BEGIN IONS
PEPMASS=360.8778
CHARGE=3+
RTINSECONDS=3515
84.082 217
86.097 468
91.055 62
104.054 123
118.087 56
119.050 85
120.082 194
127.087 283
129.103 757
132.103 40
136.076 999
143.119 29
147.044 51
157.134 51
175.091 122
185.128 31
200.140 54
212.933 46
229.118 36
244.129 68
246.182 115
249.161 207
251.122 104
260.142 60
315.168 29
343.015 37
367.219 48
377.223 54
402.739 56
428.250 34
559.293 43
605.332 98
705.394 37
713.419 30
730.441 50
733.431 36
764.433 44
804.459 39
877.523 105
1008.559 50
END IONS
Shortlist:
1. YIAKDLMKV (high)
Calculated mass: 1079.6049 Da | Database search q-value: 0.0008 | Source protein: HEAT repeat-containing protein 1 (HEATR1, Q9H583) | Position in protein: 1013-1021 | Species: Homo sapiens | Observed mass: 1079.612 Da | Stretches of unproven order: Y1-I2, D5-L6
Matched peaks: immonium K-NH3 (84.082) | immonium L/I (86.097) | immonium M (104.054) | y1 (118.087) | immonium Y (136.076) | internal-IA-CO (157.134) | internal-IA (185.128) | internal-AK (200.140) | internal-DL (229.118) | internal-KD (244.129) | y2 (246.182) | a2 (249.161) | internal-MK (260.142) | internal-AKD (315.168) | y6++ (367.219) | y3 (377.223) | y7++ (402.739) | internal-IAKD (428.250) | y5 (605.332) | y6 (733.431)

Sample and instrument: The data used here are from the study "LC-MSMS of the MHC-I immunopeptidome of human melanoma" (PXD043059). The specimen is from Homo sapiens. Undigested sample; no protease applied. Tandem mass spectra were obtained on orbitrap.